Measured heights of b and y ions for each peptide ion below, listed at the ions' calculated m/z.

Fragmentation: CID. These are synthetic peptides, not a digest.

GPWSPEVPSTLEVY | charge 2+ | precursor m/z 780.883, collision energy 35
m/z: 281.15 | I: 3 y2+
m/z: 341.16 | I: 2 b3+
m/z: 410.19 | I: 2 y3+
m/z: 428.19 | I: 9 b4+
m/z: 654.29 | I: 4 b6+
m/z: 753.36 | I: 100 b7+
m/z: 808.41 | I: 86 y7+
m/z: 907.48 | I: 4 y8+
m/z: 937.44 | I: 1 b9+
m/z: 1038.49 | I: 3 b10+
m/z: 1133.57 | I: 12 y10+
m/z: 1151.57 | I: 3 b11+
m/z: 1220.60 | I: 2 y11+
m/z: 1280.62 | I: 7 b12+

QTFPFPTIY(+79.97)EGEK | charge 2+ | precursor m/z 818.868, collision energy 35
m/z: 333.18 | I: 3 y3+
m/z: 377.18 | I: 4 b3+
m/z: 462.22 | I: 3 y4+
m/z: 474.23 | I: 1 b4+
m/z: 508.72 | I: 4 y8++
m/z: 582.25 | I: 3 y9++
m/z: 621.30 | I: 6 b5+
m/z: 630.78 | I: 100 y10++
m/z: 704.32 | I: 30 y11++
m/z: 705.25 | I: 21 y5+
m/z: 718.36 | I: 4 b6+
m/z: 754.84 | I: 9 y12++
m/z: 919.38 | I: 7 y7+
m/z: 932.49 | I: 3 b8+
m/z: 1016.43 | I: 86 y8+
m/z: 1163.50 | I: 4 y9+
m/z: 1175.52 | I: 1 b9+
m/z: 1260.55 | I: 35 y10+
m/z: 1304.56 | I: 2 b10+
m/z: 1407.62 | I: 4 y11+
m/z: 1490.62 | I: 4 b12+
m/z: 1508.67 | I: 1 y12+

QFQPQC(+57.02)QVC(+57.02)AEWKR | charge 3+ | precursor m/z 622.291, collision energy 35
m/z: 276.13 | I: 2 b2+
m/z: 404.19 | I: 2 b3+
m/z: 425.21 | I: 2 y6++
m/z: 474.74 | I: 2 y7++
m/z: 489.29 | I: 2 y3+
m/z: 538.77 | I: 2 y8++
m/z: 682.81 | I: 1 y10++
m/z: 689.37 | I: 2 y5+
m/z: 731.34 | I: 100 y11++
m/z: 795.37 | I: 11 y12++
m/z: 849.40 | I: 7 y6+
m/z: 948.47 | I: 2 y7+

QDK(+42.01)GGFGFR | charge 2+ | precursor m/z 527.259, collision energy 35
m/z: 175.12 | I: 13 y1+
m/z: 244.09 | I: 7 b2+
m/z: 322.19 | I: 18 y2+
m/z: 379.21 | I: 89 y3+
m/z: 405.72 | I: 29 y7++
m/z: 414.20 | I: 15 b3+
m/z: 440.20 | I: 9 b8++
m/z: 463.23 | I: 5 y8++
m/z: 471.22 | I: 12 b4+
m/z: 583.30 | I: 33 y5+
m/z: 640.32 | I: 100 y6+
m/z: 675.31 | I: 4 b6+
m/z: 732.33 | I: 1 b7+
m/z: 810.43 | I: 17 y7+
m/z: 879.40 | I: 5 b8+
m/z: 925.45 | I: 5 y8+

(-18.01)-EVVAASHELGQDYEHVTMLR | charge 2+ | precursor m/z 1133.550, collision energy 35
m/z: 381.21 | I: 11 b4+
m/z: 419.24 | I: 6 y3+
m/z: 452.25 | I: 7 b5+
m/z: 520.29 | I: 28 y4+
m/z: 539.28 | I: 3 b6+
m/z: 609.79 | I: 2 b12++
m/z: 619.36 | I: 14 y5+
m/z: 646.31 | I: 1 y10++
m/z: 676.34 | I: 18 b7+
m/z: 731.36 | I: 2 y12++
m/z: 755.84 | I: 1 b14++
m/z: 756.42 | I: 49 y6+
m/z: 795.88 | I: 4 y13++
m/z: 805.38 | I: 71 b8+
m/z: 824.37 | I: 4 b15++
m/z: 864.41 | I: 39 y14++
m/z: 873.91 | I: 2 b16++
m/z: 885.46 | I: 19 y7+
m/z: 907.93 | I: 33 y15++
m/z: 918.47 | I: 44 b9+
m/z: 924.43 | I: 3 b17++
m/z: 943.45 | I: 20 y16++
m/z: 975.49 | I: 15 b10+
m/z: 978.97 | I: 28 y17++
m/z: 989.95 | I: 3 b18++
m/z: 1028.50 | I: 13 y18++
m/z: 1046.49 | I: 3 b19++
m/z: 1048.52 | I: 88 y8+
m/z: 1078.03 | I: 1 y19++
m/z: 1103.55 | I: 25 b11+
m/z: 1163.55 | I: 34 y9+
m/z: 1218.57 | I: 46 b12+
m/z: 1291.61 | I: 16 y10+
m/z: 1348.63 | I: 100 y11+
m/z: 1381.64 | I: 8 b13+
m/z: 1461.72 | I: 71 y12+
m/z: 1510.68 | I: 20 b14+
m/z: 1590.76 | I: 36 y13+
m/z: 1647.74 | I: 12 b15+
m/z: 1727.82 | I: 9 y14+
m/z: 1746.81 | I: 15 b16+
m/z: 1814.85 | I: 8 y15+
m/z: 1847.86 | I: 2 b17+
m/z: 1885.89 | I: 1 y16+
m/z: 1978.90 | I: 2 b18+

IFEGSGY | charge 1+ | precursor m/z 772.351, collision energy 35
m/z: 239.10 | I: 7 y2+
m/z: 261.16 | I: 19 b2+
m/z: 326.13 | I: 6 y3+
m/z: 383.16 | I: 16 y4+
m/z: 390.20 | I: 19 b3+
m/z: 447.22 | I: 21 b4+
m/z: 512.20 | I: 100 y5+
m/z: 534.26 | I: 33 b5+
m/z: 591.28 | I: 56 b6+
m/z: 659.27 | I: 17 y6+

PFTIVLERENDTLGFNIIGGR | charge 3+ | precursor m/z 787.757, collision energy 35
m/z: 232.14 | I: 1 y2+
m/z: 245.13 | I: 5 b2+
m/z: 289.16 | I: 13 y3+
m/z: 346.18 | I: 7 b3+
m/z: 388.72 | I: 2 y7++
m/z: 402.25 | I: 28 y4+
m/z: 459.26 | I: 7 b4+
m/z: 473.78 | I: 4 y9++
m/z: 515.33 | I: 15 y5+
m/z: 524.30 | I: 4 y10++
m/z: 543.30 | I: 5 b9++
m/z: 558.33 | I: 13 b5+
m/z: 581.81 | I: 3 y11++
m/z: 600.32 | I: 5 b10++
m/z: 629.37 | I: 29 y6+
m/z: 638.84 | I: 5 y12++
m/z: 657.84 | I: 16 b11++
m/z: 671.41 | I: 9 b6+
m/z: 703.36 | I: 3 y13++
m/z: 708.36 | I: 42 b12++
m/z: 764.90 | I: 26 b13++
m/z: 776.44 | I: 60 y7+
m/z: 781.41 | I: 6 y14++
m/z: 793.41 | I: 3 b14++
m/z: 800.46 | I: 2 b7+
m/z: 833.46 | I: 100 y8+
m/z: 845.93 | I: 21 y15++
m/z: 866.95 | I: 9 b15++
m/z: 902.47 | I: 42 y16++
m/z: 923.97 | I: 20 b16++
m/z: 946.55 | I: 18 y9+
m/z: 952.01 | I: 51 y17++
m/z: 956.56 | I: 6 b8+
m/z: 980.51 | I: 44 b17++
m/z: 1008.55 | I: 27 y18++
m/z: 1037.05 | I: 21 b18++
m/z: 1047.59 | I: 11 y10+
m/z: 1059.07 | I: 78 y19++
m/z: 1065.57 | I: 9 b19++
m/z: 1085.60 | I: 5 b9+
m/z: 1094.08 | I: 3 b20++
m/z: 1132.61 | I: 8 y20++
m/z: 1162.62 | I: 4 y11+
m/z: 1199.64 | I: 4 b10+
m/z: 1276.66 | I: 1 y12+
m/z: 1314.67 | I: 5 b11+
m/z: 1415.72 | I: 5 b12+
m/z: 1528.80 | I: 3 b13+
m/z: 1585.82 | I: 1 b14+

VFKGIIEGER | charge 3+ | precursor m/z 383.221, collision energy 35
m/z: 175.12 | I: 9 y1+
m/z: 245.62 | I: 6 y4++
m/z: 247.14 | I: 14 b2+
m/z: 273.18 | I: 1 b5++
m/z: 302.16 | I: 27 y5++
m/z: 304.16 | I: 6 y2+
m/z: 329.72 | I: 26 b6++
m/z: 358.70 | I: 2 y6++
m/z: 361.18 | I: 89 y3+
m/z: 375.24 | I: 21 b3+
m/z: 394.24 | I: 16 b7++
m/z: 451.26 | I: 65 y8++
m/z: 490.23 | I: 91 y4+
m/z: 524.79 | I: 100 y9++
m/z: 545.34 | I: 30 b5+
m/z: 603.31 | I: 6 y5+
m/z: 658.43 | I: 16 b6+
m/z: 773.42 | I: 2 y7+

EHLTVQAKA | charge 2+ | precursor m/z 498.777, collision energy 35
m/z: 218.15 | I: 8 y2+
m/z: 267.11 | I: 33 b2+
m/z: 289.19 | I: 10 y3+
m/z: 309.18 | I: 3 y6++
m/z: 365.73 | I: 2 y7++
m/z: 380.19 | I: 26 b3+
m/z: 390.21 | I: 1 b7++
m/z: 417.25 | I: 27 y4+
m/z: 434.26 | I: 16 y8++
m/z: 454.25 | I: 18 b8++
m/z: 481.24 | I: 100 b4+
m/z: 516.31 | I: 21 y5+
m/z: 580.31 | I: 3 b5+
m/z: 617.36 | I: 48 y6+
m/z: 708.37 | I: 9 b6+
m/z: 730.45 | I: 69 y7+
m/z: 779.40 | I: 20 b7+

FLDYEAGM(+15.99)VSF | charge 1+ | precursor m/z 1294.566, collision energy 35
m/z: 539.25 | I: 1 b4+
m/z: 556.24 | I: 2 y5+
m/z: 627.28 | I: 11 y6+
m/z: 668.29 | I: 5 b5+
m/z: 739.33 | I: 11 b6+
m/z: 756.32 | I: 5 y7+
m/z: 796.35 | I: 7 b7+
m/z: 919.39 | I: 7 y8+
m/z: 943.39 | I: 38 b8+
m/z: 1034.41 | I: 3 y9+
m/z: 1042.45 | I: 100 b9+
m/z: 1129.49 | I: 39 b10+
m/z: 1147.50 | I: 1 y10+

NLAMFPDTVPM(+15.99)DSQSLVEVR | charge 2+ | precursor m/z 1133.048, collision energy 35
m/z: 403.23 | I: 5 y3+
m/z: 430.21 | I: 3 b4+
m/z: 502.30 | I: 4 y4+
m/z: 577.28 | I: 9 b5+
m/z: 615.38 | I: 3 y5+
m/z: 638.81 | I: 2 y11++
m/z: 674.33 | I: 1 b6+
m/z: 702.41 | I: 4 y6+
m/z: 738.87 | I: 2 y13++
m/z: 830.47 | I: 3 y7+
m/z: 844.91 | I: 19 y15++
m/z: 890.41 | I: 3 b8+
m/z: 917.51 | I: 8 y8+
m/z: 918.45 | I: 25 y16++
m/z: 983.97 | I: 11 y17++
m/z: 989.48 | I: 30 b9+
m/z: 1019.48 | I: 10 y18++
m/z: 1032.53 | I: 3 y9+
m/z: 1076.03 | I: 4 y19++
m/z: 1233.56 | I: 1 b11+
m/z: 1276.62 | I: 100 y11+
m/z: 1348.59 | I: 1 b12+
m/z: 1375.69 | I: 5 y12+
m/z: 1476.74 | I: 4 y13+
m/z: 1591.76 | I: 3 y14+
m/z: 1688.82 | I: 49 y15+
m/z: 1763.80 | I: 3 b16+
m/z: 1835.88 | I: 5 y16+
m/z: 1862.87 | I: 6 b17+
m/z: 1966.92 | I: 2 y17+
m/z: 1991.91 | I: 2 b18+

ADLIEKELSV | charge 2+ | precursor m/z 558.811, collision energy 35
m/z: 187.07 | I: 5 b2+
m/z: 205.12 | I: 32 y2+
m/z: 300.16 | I: 38 b3+
m/z: 318.20 | I: 5 y3+
m/z: 400.21 | I: 2 b7++
m/z: 409.24 | I: 2 y7++
m/z: 413.24 | I: 33 b4+
m/z: 447.24 | I: 4 y4+
m/z: 456.76 | I: 6 b8++
m/z: 465.78 | I: 29 y8++
m/z: 500.27 | I: 45 b9++
m/z: 523.29 | I: 9 y9++
m/z: 542.28 | I: 26 b5+
m/z: 575.34 | I: 29 y5+
m/z: 670.38 | I: 3 b6+
m/z: 704.38 | I: 100 y6+
m/z: 799.42 | I: 13 b7+
m/z: 817.47 | I: 41 y7+
m/z: 912.50 | I: 76 b8+
m/z: 930.55 | I: 8 y8+
m/z: 999.54 | I: 35 b9+

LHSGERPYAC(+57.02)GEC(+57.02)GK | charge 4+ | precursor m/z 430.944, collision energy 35
m/z: 147.11 | I: 2 y1+
m/z: 204.13 | I: 2 y2+
m/z: 247.11 | I: 2 y4++
m/z: 251.15 | I: 3 b2+
m/z: 275.62 | I: 14 y5++
m/z: 314.16 | I: 2 b8+++
m/z: 338.18 | I: 8 b3+
m/z: 340.68 | I: 3 b6++
m/z: 355.63 | I: 23 y6++
m/z: 364.16 | I: 27 y3+
m/z: 389.20 | I: 2 b7++
m/z: 391.15 | I: 59 y7++
m/z: 395.20 | I: 4 b4+
m/z: 410.19 | I: 13 b11+++
m/z: 453.20 | I: 15 b12+++
m/z: 461.86 | I: 2 y12+++
m/z: 470.74 | I: 28 b8++
m/z: 472.68 | I: 2 y8++
m/z: 490.87 | I: 4 y13+++
m/z: 493.21 | I: 19 y4+
m/z: 506.25 | I: 76 b9++
m/z: 506.55 | I: 55 b13+++
m/z: 521.21 | I: 2 y9++
m/z: 524.25 | I: 4 b5+
m/z: 525.55 | I: 5 b14+++
m/z: 536.56 | I: 15 y14+++
m/z: 550.23 | I: 100 y5+
m/z: 586.27 | I: 40 b10++
m/z: 599.26 | I: 1 y10++
m/z: 614.78 | I: 17 b11++
m/z: 679.30 | I: 4 b12++
m/z: 680.35 | I: 3 b6+
m/z: 692.29 | I: 1 y12++
m/z: 710.26 | I: 6 y6+